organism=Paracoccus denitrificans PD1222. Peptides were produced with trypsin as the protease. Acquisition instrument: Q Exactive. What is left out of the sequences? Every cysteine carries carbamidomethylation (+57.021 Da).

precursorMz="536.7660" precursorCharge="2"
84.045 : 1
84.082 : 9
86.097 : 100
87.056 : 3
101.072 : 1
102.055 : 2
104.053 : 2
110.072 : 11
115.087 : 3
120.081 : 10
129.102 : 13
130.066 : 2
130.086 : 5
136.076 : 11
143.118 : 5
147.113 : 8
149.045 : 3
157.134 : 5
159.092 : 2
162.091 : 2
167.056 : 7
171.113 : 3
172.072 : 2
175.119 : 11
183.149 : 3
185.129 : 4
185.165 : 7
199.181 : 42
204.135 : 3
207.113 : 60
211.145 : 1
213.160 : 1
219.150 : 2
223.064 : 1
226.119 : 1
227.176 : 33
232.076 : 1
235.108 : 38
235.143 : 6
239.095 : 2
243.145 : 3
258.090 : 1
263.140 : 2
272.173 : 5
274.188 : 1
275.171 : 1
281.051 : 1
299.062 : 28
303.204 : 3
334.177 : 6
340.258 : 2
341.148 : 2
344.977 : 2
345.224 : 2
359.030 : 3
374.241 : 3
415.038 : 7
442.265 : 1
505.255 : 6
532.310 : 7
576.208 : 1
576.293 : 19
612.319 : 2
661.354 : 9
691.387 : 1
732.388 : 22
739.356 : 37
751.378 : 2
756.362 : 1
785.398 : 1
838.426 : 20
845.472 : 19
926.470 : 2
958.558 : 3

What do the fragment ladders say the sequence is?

In neutral form, the 2+ precursor at m/z 536.7660 has a mass of 1071.517 Da.

y series, reading in from the C-terminus, initial value water plus a proton (19.018):
y1 175.119: +156.101 = R
y2 274.188: +99.069 = V
y3 345.224: +71.036 = A
y4 505.255: +160.031 = C(+57.02)
y5 576.293: +71.038 = A
y6 739.356: +163.063 = Y
y7 838.426: +99.070 = V
From the last y ion up to MH+: 234.10 = a gap that fits A + Y, or F + S, or H + P (order open)

For the b series, read from the N-terminus and start from a proton (1.007):
b2 235.108: +234.101 = a gap that fits A + Y, or F + S, or H + P (order open)
b3 334.177: +99.069 = V

Together the steps give <gap 234.101>VYACAVR, with each open stretch written as its mass.

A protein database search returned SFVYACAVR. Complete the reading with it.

- SF: calculated 234.100, observed 234.101
Its calculated mass is 1071.517 Da, and the precursor gives 1071.517.

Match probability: 99%
Labelled peaks:
mz,ion
120.081,Imm-F
136.076,Imm-Y
175.119,y1
207.113,a2
235.108,b2
274.188,y2
334.177,b3
345.224,y3
505.255,y4
576.293,y5
739.356,y6
838.426,y7
Likely interfering peptide: ILIAEGTAGVK/2 at m/z 536.32, with y1 147.113, b2 227.176, y3 303.204, b3 340.258, y4 374.241, y6 532.310, y7 661.354, y8 732.388, y9 845.472, y10 958.558